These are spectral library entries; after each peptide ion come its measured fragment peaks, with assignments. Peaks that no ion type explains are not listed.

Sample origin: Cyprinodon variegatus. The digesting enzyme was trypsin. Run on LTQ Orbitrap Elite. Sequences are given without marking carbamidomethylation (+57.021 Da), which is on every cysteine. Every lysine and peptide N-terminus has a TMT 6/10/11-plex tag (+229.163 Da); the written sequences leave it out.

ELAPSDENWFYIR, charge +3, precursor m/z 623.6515
102.05	159	imm. E
120.08	171	imm. F
136.08	253	imm. Y
159.09	508	imm. W
175.12	341	y1
230.17	248	whole tag
271.18	95	y2-NH3
282.11	155	int(PSD-H2O)
300.12	139	int(PSD)
331.22	84	a1
359.21	620	b1
444.30	104	a2
451.27	344	y3
472.30	590	b2
515.34	132	a3
543.33	999	b3
598.34	339	y4
784.41	216	y5
842.44	220	b6
1009.48	124	y7-H2O
1212.51	116	y9-NH3
Confidence: 99%